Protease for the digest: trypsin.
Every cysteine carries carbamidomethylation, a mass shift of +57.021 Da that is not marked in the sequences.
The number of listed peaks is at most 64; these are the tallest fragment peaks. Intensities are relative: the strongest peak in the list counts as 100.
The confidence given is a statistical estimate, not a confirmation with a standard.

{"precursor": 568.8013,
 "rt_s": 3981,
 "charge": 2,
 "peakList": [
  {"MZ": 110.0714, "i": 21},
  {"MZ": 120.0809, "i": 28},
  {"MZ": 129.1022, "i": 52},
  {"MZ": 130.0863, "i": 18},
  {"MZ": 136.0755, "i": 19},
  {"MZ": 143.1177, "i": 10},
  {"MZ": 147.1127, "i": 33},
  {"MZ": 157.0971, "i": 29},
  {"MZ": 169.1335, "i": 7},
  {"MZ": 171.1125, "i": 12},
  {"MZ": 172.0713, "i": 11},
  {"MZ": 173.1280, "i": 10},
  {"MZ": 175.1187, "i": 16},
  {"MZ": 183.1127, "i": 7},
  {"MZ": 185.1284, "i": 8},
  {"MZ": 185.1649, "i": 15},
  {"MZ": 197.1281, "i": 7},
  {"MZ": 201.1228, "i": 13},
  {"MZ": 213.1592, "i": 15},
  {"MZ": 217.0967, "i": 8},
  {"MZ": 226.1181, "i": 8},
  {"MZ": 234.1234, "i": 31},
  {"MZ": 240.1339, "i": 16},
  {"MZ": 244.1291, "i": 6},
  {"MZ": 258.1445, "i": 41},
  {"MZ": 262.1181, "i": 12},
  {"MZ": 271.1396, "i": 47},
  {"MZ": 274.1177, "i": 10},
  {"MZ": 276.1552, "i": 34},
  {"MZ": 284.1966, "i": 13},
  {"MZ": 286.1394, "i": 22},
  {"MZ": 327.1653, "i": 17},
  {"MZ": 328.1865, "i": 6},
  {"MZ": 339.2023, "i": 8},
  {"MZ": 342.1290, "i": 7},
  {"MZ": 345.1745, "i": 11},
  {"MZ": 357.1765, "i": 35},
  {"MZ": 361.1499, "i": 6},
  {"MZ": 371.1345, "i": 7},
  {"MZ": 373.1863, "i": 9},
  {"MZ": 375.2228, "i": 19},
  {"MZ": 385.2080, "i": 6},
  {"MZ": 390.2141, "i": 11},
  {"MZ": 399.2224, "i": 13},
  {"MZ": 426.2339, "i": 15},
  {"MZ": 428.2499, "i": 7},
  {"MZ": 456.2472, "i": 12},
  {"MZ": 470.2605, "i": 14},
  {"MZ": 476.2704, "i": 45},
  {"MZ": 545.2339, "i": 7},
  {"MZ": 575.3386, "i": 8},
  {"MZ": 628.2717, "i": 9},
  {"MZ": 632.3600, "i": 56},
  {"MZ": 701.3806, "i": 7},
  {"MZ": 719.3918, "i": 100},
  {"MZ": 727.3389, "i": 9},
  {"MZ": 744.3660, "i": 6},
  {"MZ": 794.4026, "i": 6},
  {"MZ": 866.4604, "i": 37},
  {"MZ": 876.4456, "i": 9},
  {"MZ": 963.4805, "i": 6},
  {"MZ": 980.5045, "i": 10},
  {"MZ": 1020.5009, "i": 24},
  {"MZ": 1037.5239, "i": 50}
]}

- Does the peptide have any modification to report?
  No.

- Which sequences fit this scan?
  {"VGNFSGVTVEK": "99%"}

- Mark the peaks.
  imm F	120.0809
a2	129.1022
y1-NH3	130.0863
y1	147.1127
b2	157.0971
internal GN	172.0713
internal VT-CO	173.1280
internal VT-H2O	183.1127
internal VT	201.1228
internal SGV-H2O	226.1181
internal NF-CO	234.1234
internal SGV	244.1291
y2-H2O	258.1445
internal NF	262.1181
b3	271.1396
y2	276.1552
internal SGVT	345.1745
y3	375.2228
y4	476.2704
b6-NH3	545.2339
y5	575.3386
y6	632.3600
y7-H2O	701.3806
y7	719.3918
b8-H2O	744.3660
y8	866.4604
y9-NH3	963.4805
y9	980.5045
y10-NH3	1020.5009
y10	1037.5239